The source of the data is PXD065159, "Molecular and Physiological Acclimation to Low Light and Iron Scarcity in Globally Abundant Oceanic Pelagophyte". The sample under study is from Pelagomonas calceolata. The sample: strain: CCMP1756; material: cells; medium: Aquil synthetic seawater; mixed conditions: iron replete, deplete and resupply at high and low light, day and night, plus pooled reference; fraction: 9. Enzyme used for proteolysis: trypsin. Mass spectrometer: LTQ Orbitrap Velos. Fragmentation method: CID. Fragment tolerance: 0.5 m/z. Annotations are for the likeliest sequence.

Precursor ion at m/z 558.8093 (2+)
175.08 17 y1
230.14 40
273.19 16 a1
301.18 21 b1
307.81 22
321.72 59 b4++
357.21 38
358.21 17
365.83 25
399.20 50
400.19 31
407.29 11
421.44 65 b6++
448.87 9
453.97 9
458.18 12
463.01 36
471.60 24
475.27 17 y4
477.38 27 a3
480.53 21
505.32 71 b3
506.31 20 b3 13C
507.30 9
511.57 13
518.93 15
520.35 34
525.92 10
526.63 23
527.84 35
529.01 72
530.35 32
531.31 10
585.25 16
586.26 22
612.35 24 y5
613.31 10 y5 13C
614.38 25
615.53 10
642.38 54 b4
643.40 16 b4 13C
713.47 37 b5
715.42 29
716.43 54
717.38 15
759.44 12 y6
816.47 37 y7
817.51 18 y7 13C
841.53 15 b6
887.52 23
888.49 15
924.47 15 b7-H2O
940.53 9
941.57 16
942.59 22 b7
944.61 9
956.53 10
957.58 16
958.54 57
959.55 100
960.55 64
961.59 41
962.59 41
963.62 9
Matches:
- [TMT6plex]-AGFHAQTR | 99%
Mods: a TMT 6/10/11-plex tag on the N-terminus | Formula: C46[13C]4H78N15[15N]O13 | Share of listed intensity explained: 33% | Cleavages seen: 7 of 7 | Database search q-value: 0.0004 | Taxon: Pelagomonas calceolata | Observed mass: 1115.604 Da